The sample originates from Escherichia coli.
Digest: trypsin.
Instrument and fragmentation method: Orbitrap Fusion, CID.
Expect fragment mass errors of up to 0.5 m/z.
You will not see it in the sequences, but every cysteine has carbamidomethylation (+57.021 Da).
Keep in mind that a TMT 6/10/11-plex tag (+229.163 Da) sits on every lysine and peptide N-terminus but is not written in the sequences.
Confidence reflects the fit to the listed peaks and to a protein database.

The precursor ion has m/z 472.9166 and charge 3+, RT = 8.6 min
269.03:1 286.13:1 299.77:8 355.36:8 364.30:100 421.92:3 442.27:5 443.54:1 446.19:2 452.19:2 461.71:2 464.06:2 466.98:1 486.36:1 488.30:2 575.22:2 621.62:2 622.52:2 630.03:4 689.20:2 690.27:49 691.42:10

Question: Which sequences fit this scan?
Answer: SEEDERPIGR
Match probability: 0.99

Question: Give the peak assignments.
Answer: 442.27 is y4 | 299.77 is y5 2+ | 364.30 is y6 2+ | 421.92 is y7 2+ | 690.27 is b4 | 621.62 is b9 2+ | 355.36 is y6-H2O 2+ | 691.42 is b4 13C

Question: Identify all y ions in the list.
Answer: y4, y5, y6 and y7.